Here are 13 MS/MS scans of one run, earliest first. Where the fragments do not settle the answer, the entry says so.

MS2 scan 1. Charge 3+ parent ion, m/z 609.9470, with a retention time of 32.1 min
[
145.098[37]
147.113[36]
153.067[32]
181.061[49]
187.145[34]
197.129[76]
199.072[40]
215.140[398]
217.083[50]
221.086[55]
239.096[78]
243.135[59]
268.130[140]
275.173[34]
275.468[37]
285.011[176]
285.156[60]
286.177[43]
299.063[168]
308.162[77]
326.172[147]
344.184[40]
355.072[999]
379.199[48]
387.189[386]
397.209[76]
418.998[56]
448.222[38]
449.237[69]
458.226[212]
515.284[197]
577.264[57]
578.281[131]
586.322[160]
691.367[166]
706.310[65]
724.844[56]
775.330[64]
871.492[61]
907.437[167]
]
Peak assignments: {"int. QSEL": 458.23, "y8": 907.44, "y6": 691.37, "b2-NH3": 268.13, "y5": 578.28, "y4": 449.24, "b5": 706.31, "b6-H2O": 775.33, "b2": 285.16, "b4": 577.26, "b3": 448.22, "y1": 147.11, "y2": 275.17}
Matches:
#1 [+27.9949]-QKYEESQSELESSQK, 65%
#2 QK[+27.9949]YEESQSELESSQK, 25%
The site of the modification is ambiguous.

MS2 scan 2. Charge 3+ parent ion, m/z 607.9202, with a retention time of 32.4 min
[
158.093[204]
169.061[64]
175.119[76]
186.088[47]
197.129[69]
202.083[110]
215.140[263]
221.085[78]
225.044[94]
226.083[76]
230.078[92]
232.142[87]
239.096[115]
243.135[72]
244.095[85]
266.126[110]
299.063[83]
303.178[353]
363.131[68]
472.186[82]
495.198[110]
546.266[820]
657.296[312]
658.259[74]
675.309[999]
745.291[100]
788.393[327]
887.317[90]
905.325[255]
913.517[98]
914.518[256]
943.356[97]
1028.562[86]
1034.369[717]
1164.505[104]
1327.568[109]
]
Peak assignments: {"y6": 675.31, "y5": 546.27, "b9": 1034.37, "y3": 303.18, "y7": 788.39, "y6-H2O": 657.30, "int. EI-CO": 215.14, "b8": 905.33, "y1-NH3": 158.09, "b5-H2O 2+": 239.10, "a2": 202.08, "int. AGH": 266.13, "b5": 495.20, "y11": 1327.57, "y10": 1164.51, "b7": 745.29, "b2": 230.08, "b8-H2O": 887.32, "y2": 232.14, "int. EN": 244.10, "y1": 175.12, "int. EN-H2O": 226.08, "b6": 658.26, "int. EI": 243.14}
Matches:
#1 [+57.0215]-GDAGHYSC[+57.0215]EIENEAGR, 65%

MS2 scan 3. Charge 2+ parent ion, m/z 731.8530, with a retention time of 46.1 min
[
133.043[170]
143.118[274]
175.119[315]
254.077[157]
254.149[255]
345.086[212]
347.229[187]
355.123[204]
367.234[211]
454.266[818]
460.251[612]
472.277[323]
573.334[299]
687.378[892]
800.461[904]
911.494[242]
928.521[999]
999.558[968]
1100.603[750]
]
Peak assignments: {"y7": 928.52, "y8": 999.56, "y6": 800.46, "y5": 687.38, "y9": 1100.60, "y3": 460.25, "y1": 175.12, "y4": 573.33, "y7-NH3": 911.49, "b3-H2O": 345.09, "immonium C(cam)": 133.04}
Matches:
#1 DSC[+57.0215]TAQLNIK[+27.9949]ER, 90%
Mods: carbamidomethylation on C3 and formylation on K10; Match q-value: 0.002; Species: Mus musculus

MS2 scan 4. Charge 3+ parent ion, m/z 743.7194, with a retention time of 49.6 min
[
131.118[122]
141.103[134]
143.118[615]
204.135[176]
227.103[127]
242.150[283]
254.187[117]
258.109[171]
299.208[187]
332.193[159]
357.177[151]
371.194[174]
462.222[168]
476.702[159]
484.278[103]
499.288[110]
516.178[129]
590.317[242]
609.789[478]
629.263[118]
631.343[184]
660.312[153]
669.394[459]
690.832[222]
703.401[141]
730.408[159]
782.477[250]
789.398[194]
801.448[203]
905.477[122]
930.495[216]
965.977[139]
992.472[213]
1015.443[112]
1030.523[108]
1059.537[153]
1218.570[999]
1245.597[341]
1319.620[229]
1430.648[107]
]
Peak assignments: {"y10": 1218.57, "a1": 143.12, "y10 2+": 609.79, "b6": 669.39, "int. LQ": 242.15, "b7": 782.48, "y5": 590.32, "y11": 1319.62, "y8": 992.47, "b2": 299.21, "y2": 204.14, "int. GEAL": 371.19, "int. GEA": 258.11, "y4": 462.22, "y11 2+": 660.31, "y6": 703.40, "y17 2+": 965.98, "b2-H2O 2+": 141.10, "int. PEC[+57.0215]E": 516.18, "int. PE": 227.10, "int. PEC[+57.0215]EI": 629.26, "y12-NH3": 1430.65}
Matches:
#1 [+57.0215]-LKGEALLQTPEC[+57.0215]EIKEEGK, 60%
#2 LK[+57.0215]GEALLQTPEC[+57.0215]EIKEEGK, 10%
The site of the modification is ambiguous.

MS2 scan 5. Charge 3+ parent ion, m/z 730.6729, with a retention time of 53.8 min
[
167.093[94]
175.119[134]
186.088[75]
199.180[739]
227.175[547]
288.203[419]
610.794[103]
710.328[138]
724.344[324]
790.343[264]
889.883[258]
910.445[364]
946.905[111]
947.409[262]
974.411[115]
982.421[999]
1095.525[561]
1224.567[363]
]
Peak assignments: {"y16 2+": 982.42, "a2": 199.18, "y9": 1095.53, "b2": 227.18, "y2": 288.20, "y7": 910.45, "y10": 1224.57, "y5": 724.34, "y14 2+": 889.88, "y1": 175.12, "y15 2+": 946.91, "int. AN": 186.09}
Matches:
#1 LLANAEC[+57.0215]H[+57.0215]EGQSVC[+57.0215]FEIR, 60%
#2 LLANAE[+57.0215]C[+57.0215]HEGQSVC[+57.0215]FEIR, 15%
The site of the modification is ambiguous.

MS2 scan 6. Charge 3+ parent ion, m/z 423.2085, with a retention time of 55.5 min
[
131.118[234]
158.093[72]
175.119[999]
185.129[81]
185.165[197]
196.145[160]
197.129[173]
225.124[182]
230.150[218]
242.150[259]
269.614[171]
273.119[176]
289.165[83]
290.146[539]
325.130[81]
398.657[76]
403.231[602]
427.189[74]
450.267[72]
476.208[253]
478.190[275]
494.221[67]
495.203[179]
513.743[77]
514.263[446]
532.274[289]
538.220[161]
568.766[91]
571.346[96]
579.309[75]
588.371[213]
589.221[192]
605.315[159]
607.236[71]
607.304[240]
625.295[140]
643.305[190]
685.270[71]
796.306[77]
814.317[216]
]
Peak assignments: {"y1": 175.12, "y3": 403.23, "y2": 290.15, "y4-H2O": 514.26, "y4": 532.27, "b2": 242.15, "y6": 814.32, "b2-NH3": 225.12, "int. LVEE[+23.9581]": 495.20, "y2-NH3": 273.12, "y9-H2O 2+": 568.77, "y8 2+": 513.74, "y6-H2O": 796.31, "y6-H2O 2+": 398.66, "y1-NH3": 158.09, "y5": 685.27}
Matches:
#1 IQLVEEELDR with an aluminium ion in place of three protons (+23.958 Da); the site is not settled, 90%

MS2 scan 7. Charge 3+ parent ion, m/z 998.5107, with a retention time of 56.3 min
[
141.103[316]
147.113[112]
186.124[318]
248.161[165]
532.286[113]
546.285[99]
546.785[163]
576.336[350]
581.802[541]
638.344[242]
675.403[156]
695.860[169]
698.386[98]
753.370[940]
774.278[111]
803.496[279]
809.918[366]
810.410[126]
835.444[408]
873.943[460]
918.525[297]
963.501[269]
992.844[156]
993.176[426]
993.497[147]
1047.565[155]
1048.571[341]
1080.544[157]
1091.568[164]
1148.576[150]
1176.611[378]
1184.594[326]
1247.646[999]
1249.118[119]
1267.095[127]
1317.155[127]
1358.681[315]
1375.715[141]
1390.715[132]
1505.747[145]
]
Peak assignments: {"y11": 1247.65, "b13 2+": 753.37, "b10 2+": 581.80, "b15 2+": 873.94, "p-NH3 3+ M+1": 993.18, "b7": 835.44, "y10": 1176.61, "b14 2+": 809.92, "y5": 576.34, "b1": 186.12, "y12-NH3": 1358.68, "y8": 918.53, "y7": 803.50, "b8": 963.50, "b11 2+": 638.34, "b12 2+": 695.86, "y2": 248.16, "b9": 1091.57, "p-NH3 3+": 992.84, "y6": 675.40, "y9": 1047.57, "y20 2+": 1148.58, "b13": 1505.75, "y12": 1375.72, "b12": 1390.72, "b23 2+": 1317.16, "y1": 147.11, "b9 2+": 546.29, "b6": 698.39}
Matches:
#1 [+57.0215]-KALQEAHQQALDDLQAEEDKVNTLTK, 90%
Mods: carbamidomethylation on the N-terminus; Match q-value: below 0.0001

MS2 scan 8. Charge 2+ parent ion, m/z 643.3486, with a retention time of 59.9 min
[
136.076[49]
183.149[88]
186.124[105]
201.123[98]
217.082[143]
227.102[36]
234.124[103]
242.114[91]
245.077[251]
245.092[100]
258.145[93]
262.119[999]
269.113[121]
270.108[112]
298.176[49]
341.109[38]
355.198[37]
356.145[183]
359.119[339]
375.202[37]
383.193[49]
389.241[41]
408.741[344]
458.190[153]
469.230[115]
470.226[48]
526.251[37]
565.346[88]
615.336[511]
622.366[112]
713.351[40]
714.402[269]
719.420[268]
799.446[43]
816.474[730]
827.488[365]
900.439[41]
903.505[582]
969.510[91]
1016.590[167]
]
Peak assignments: {"y8": 816.47, "y9": 903.51, "y8 2+": 408.74, "y7": 719.42, "y10": 1016.59, "b2": 270.11, "y6": 622.37, "a2": 242.11, "y5": 565.35, "int. PIS": 298.18, "b3": 383.19, "b4": 470.23, "y8-NH3": 799.45, "a3": 355.20}
Matches:
#1 [+57.0215]-DPISPPGPPVPR, 65%
#2 D[+57.0215]PISPPGPPVPR, 5%
The site of the modification is ambiguous.

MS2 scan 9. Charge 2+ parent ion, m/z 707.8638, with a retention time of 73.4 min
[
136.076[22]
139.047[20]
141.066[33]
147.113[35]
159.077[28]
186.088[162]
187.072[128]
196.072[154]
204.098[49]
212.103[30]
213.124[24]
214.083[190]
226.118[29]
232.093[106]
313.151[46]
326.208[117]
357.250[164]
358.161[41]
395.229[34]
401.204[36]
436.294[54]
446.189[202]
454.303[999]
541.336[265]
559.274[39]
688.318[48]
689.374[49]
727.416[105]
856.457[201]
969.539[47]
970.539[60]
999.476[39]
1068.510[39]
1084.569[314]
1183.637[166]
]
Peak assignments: {"y4": 454.30, "y9": 1084.57, "y5": 541.34, "b4": 446.19, "y7": 856.46, "b2-H2O": 214.08, "y10": 1183.64, "y3": 357.25, "b2": 232.09, "y6": 727.42, "y4-H2O": 436.29, "a2": 204.10, "b6": 688.32, "y8": 969.54, "b3-H2O": 313.15, "int. DLE": 358.16, "b5": 559.27, "y1": 147.11, "int. SPPL": 395.23}
Matches:
#1 [+57.0215]-SSVDLEWSPPLK, 70%

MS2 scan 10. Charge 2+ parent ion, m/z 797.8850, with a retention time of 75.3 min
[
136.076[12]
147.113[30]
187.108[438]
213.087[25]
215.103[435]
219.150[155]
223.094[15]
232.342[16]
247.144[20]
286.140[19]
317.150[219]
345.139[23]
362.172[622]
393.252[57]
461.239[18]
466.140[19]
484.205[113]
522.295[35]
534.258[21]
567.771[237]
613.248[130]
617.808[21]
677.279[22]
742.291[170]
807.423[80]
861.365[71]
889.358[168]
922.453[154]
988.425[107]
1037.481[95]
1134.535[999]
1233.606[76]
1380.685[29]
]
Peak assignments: {"y9": 1134.54, "b3": 362.17, "a2": 187.11, "b2": 215.10, "y9 2+": 567.77, "int. PDDK[+27.9949]EE": 742.29, "int. VF-CO": 219.15, "y7": 922.45, "int. PDDK[+27.9949]E": 613.25, "int. PDDK[+27.9949]": 484.21, "y8": 1037.48, "y6": 807.42, "y10": 1233.61, "y3": 393.25, "y4": 522.30, "y1": 147.11, "y11": 1380.69, "int. PD": 213.09, "int. VF": 247.14, "int. K[+27.9949]E": 286.14, "b4": 461.24}
Matches:
#1 DVFVPDDK[+27.9949]EEFVK, 90%
Mods: formylation on K8; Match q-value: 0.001; Species: Mus musculus

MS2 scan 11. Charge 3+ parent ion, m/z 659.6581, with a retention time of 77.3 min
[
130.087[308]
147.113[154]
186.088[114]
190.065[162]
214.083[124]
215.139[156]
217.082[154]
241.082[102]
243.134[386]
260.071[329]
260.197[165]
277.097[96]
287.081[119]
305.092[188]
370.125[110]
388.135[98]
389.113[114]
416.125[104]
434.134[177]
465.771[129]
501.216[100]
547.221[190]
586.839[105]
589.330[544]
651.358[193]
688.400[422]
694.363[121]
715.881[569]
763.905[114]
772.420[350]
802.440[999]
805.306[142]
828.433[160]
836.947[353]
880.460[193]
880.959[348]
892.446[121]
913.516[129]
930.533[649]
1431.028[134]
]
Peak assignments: {"y7": 802.44, "y8": 930.53, "y12 2+": 715.88, "y5": 589.33, "y6": 688.40, "int. EL": 243.13, "y14 2+": 836.95, "y13 2+": 772.42, "y15 2+ M+1": 880.96, "y1-NH3": 130.09, "y15 2+": 880.46, "y11 2+": 651.36, "b4": 547.22, "b2": 305.09, "b3": 434.13, "y2": 260.20, "a1": 190.07, "y14-NH3 2+": 828.43, "int. EL-CO": 215.14, "y1": 147.11, "int. SE": 217.08, "b6": 805.31, "y8 2+": 465.77, "y8-NH3": 913.52, "b2-H2O": 287.08, "y13-NH3 2+": 763.91, "int. EEE-H2O": 370.13, "y10 2+": 586.84, "b3-H2O": 416.13, "int. ELEE": 501.22, "int. EEE": 388.14, "a2": 277.10}
Matches:
#1 [+57.0215]-C[+57.0215]SELEEELKNVTNNLK, 90%
Mods: carbamidomethylation on the N-terminus and carbamidomethylation on C1; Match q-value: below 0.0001; Species: Mus musculus

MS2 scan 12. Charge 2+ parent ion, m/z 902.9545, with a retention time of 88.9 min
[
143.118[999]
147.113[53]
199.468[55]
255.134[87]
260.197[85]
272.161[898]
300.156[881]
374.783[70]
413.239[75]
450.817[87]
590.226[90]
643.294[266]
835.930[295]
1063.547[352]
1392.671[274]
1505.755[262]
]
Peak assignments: {"a1": 143.12, "a2": 272.16, "b2": 300.16, "y9": 1063.55, "y12": 1392.67, "b5": 643.29, "y13": 1505.76, "y2": 260.20, "b3": 413.24, "y1": 147.11}
Matches:
#1 [+57.0215]-LELDDVTSNMEQIIK, 35%

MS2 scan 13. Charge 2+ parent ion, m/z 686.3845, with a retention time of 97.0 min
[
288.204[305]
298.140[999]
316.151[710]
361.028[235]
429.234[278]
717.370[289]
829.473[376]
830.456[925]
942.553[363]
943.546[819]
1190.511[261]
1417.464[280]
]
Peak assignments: {"b3-H2O": 298.14, "y6": 830.46, "y7": 943.55, "b3": 316.15, "y2": 288.20, "y5": 717.37, "b4": 429.23}
Matches:
#1 DSLLIIQWN[+0.9840]IR, 95%
Mods: deamidation on N9; Species: Mus musculus

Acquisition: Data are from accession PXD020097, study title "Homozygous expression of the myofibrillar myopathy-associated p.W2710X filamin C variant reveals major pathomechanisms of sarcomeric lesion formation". In terms of species, the sample is from Mus musculus. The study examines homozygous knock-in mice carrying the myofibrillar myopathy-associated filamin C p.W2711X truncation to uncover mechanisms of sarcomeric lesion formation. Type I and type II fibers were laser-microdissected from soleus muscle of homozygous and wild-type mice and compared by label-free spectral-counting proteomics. Sample conditions: material: soleus muscle fiber sarcoplasm, laser-microdissected; extract: tryptic digest. Digestion: trypsin. Instrument = Q Exactive.